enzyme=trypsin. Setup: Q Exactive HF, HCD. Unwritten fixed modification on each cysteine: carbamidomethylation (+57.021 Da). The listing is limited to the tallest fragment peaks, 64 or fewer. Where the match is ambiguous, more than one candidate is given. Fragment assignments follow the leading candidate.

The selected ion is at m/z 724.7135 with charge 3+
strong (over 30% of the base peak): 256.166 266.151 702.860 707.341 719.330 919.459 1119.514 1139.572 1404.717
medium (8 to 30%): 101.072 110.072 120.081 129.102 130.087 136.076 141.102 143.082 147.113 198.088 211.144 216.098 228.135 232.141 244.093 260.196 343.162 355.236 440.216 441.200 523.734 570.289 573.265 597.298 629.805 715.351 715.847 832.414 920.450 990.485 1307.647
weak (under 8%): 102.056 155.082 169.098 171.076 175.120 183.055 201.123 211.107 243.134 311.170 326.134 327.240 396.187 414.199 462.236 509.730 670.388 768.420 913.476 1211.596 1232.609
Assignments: 147.113 (y1); 260.196 (y2); 670.388 (y6); 913.476 (y8); 1139.572 (y10); 570.289 (y10^2+); 1404.717 (y13); 702.860 (y13^2+); 143.082 (b2); 256.166 (b3); 355.236 (b4); 768.420 (b8); 129.102 (y1-H2O); 130.087 (y1-NH3); 597.298 (y11-NH3^2+); 327.240 (a4); 266.151 (internal APP); 343.162 (internal VQD); 414.199 (internal QDVA); 101.072 (imm. Q); 102.056 (imm. E); 110.072 (imm. H)
Sequence: AALVQDVAPPAPEQDSSHVLK
Match confidence: 99%
Competing matches: none close
Formula: C95H154N26O32
Mass error: -1.6 ppm
Explained intensity: 46%
Backbone bonds with an ion: 9 of 20
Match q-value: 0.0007
Measured neutral mass: 2171.119 Da
Stretches of unproven order: Q5-A8, P9-A11, P12-E13, Q14-D15, S16-V19